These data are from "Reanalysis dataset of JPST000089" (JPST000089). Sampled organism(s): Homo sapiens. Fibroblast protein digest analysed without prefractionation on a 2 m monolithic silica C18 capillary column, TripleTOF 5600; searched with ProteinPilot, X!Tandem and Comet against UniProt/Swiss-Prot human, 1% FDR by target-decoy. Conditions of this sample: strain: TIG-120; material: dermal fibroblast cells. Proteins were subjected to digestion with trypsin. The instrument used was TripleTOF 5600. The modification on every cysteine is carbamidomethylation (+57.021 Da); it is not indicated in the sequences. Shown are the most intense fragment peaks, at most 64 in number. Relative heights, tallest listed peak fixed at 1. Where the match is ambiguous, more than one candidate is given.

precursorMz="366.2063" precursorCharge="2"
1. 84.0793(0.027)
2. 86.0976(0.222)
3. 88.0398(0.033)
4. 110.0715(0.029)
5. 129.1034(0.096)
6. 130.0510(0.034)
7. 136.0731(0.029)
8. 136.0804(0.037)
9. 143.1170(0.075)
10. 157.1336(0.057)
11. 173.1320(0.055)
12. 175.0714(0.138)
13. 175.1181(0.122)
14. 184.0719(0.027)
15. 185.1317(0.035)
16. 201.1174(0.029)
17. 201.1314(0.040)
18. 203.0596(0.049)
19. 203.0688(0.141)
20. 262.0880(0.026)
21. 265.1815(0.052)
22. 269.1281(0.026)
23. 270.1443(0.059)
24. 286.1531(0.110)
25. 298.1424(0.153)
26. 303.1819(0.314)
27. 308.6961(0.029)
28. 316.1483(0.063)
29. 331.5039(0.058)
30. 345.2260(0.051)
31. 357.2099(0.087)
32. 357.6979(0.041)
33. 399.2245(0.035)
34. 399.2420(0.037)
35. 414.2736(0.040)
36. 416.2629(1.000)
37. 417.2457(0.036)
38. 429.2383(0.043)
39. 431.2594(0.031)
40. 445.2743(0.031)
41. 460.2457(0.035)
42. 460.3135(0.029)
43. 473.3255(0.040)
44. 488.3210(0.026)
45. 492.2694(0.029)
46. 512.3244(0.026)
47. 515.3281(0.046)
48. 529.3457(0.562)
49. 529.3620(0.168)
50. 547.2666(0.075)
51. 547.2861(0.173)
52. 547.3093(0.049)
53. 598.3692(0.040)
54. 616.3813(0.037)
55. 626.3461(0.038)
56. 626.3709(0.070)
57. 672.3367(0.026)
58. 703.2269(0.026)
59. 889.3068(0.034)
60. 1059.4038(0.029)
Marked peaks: 175.12 -> y1 +R, 345.23 -> y3 +LG, 416.26 -> y4 +A, 529.35 -> y5 +L, 265.18 -> y5 2+, 616.38 -> y6 +S, 308.70 -> y6 2+, 203.07 -> b2 +DS, 316.15 -> b3 +L, 399.24 -> y4-NH3, 512.32 -> y5-NH3, 598.37 -> y6-H2O, 298.14 -> b3-H2O, 88.04 -> a1, 175.07 -> a2, 357.70 -> p-NH3 2+, 86.10 -> imm. L/I
Candidates, best first:
1. DSLALGR	95%
Modifications: none | Chemical formula: C30H54N10O11 | Monoisotopic mass: 730.3974 Da | Intensity explained: 53% | Bonds covered: 5 of 6